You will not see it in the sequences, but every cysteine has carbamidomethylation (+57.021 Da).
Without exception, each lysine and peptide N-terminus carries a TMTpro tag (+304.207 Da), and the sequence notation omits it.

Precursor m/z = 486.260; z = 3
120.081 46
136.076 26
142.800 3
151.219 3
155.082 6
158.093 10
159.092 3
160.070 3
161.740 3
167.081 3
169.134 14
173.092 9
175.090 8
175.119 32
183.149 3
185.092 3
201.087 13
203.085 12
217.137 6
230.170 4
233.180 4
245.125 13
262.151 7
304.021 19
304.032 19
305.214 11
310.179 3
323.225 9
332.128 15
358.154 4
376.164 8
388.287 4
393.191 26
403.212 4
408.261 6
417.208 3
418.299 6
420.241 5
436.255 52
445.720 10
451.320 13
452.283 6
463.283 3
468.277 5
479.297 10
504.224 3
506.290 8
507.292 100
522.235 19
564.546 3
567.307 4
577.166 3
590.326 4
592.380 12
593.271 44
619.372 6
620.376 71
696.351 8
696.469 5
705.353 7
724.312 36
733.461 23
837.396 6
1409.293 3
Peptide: MALLMAEMSR
Match probability: 0.99
Also possible: -
Modifications: only the fixed ones
Monoisotopic mass: 1455.7573 Da
Source protein: Vinculin (Vcl, P85972)
Protein positions: 926-935
Organism: Rattus norvegicus
Residues whose order the peaks leave open: none
Annotation: 175.12 y1, 262.15 y2, 393.19 y3, 522.24 y4, 593.27 y5, 724.31 y6, 837.40 y7, 436.26 b1, 507.29 b2, 620.38 b3, 733.46 b4, 158.09 y1-17, 245.13 y2-17, 376.16 y3-17, 504.22 y4-18, 408.26 a1, 479.30 a2, 592.38 a3, 173.09 AE-28 internal, 175.09 MA-28 internal, 201.09 AE internal, 203.09 MA internal, 332.13 MAE internal, 305.21 whole tag

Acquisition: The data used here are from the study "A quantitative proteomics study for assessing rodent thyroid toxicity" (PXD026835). Derived from Rattus norvegicus. Conditions of this sample: strain: Wistar (RjHan:WI), male; material: liver; fraction: 1. The proteins were cleaved with trypsin. How were the spectra acquired? On Q Exactive HF, using HCD.